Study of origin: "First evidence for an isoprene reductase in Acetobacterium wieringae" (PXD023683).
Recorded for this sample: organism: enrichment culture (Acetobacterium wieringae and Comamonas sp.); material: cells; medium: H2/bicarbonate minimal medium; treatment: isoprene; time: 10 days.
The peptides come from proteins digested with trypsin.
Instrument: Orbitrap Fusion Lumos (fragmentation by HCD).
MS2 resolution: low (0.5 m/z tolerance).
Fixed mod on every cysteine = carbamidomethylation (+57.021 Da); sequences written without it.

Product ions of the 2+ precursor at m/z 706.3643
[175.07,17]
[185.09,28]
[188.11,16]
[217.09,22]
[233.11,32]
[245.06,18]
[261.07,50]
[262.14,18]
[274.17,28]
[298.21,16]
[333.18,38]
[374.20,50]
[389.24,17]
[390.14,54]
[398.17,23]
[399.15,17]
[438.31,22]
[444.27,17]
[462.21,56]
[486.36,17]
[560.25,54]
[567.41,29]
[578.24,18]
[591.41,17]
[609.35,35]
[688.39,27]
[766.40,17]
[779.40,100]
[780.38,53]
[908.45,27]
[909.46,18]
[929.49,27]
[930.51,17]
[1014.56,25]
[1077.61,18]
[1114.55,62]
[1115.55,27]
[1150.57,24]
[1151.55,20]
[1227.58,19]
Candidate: ALLGQYDYVDVR
Probability: 99%
Theoretical neutral mass: 1410.7143 Da
Precursor mass error: -0.2 ppm
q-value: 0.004
Peak annotations:
ion	m/z
y1	175.07
b2	185.09
y2	274.17
b3	298.21
y3	389.24
y6	766.40
y7	929.49
y7 M+1	930.51
y9	1114.55
y9 M+1	1115.55
y10	1227.58